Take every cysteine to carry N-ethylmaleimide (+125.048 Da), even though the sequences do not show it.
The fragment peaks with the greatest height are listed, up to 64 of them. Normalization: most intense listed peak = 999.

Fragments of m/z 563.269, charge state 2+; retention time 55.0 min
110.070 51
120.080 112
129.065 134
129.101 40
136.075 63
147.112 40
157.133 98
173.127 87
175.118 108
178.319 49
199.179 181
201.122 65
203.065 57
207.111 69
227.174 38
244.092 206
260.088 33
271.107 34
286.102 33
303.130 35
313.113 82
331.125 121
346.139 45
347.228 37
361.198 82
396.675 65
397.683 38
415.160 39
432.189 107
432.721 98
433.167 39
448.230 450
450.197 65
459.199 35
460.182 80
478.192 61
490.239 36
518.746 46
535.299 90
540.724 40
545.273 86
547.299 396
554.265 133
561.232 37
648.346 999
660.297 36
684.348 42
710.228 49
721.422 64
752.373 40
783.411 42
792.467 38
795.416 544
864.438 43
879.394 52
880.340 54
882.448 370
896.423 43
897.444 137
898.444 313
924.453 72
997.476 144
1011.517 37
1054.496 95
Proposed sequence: AGDSFTVSWR
Estimated confidence: high, 99%
Chemical formula: C50H72N14O16 | Calculated mass: 1124.5251 Da | Matched intensity: 67% | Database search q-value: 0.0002 | Order taken from the database: none
Peaks accounted for:
175.118 y1
361.198 y2
448.230 y3
547.299 y4
648.346 y5
795.416 y6
882.448 y7
997.476 y8
1054.496 y9
129.065 b2
244.092 b3
331.125 b4
478.192 b5
864.438 y7-18
432.721 y7-18^2+
490.239 y8-18^2+
518.746 y9-18^2+
313.113 b4-18
460.182 b5-18
561.232 b6-18
660.297 b7-18
303.130 a4
450.197 a5
554.265 p-18^2+
173.127 int TV-28
201.122 int TV
203.065 int DS
260.088 int GDS
120.080 Imm-F

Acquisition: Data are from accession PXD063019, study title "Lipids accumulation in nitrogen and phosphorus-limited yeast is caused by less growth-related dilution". Organisms in this study: Yarrowia lipolytica and Rhodotorula toruloides. Sample conditions: strain: IFO0880; material: cells; method: label-free data-dependent acquisition, Orbitrap Fusion Lumos. Peptides were generated by digestion with trypsin. Fragmentation by HCD.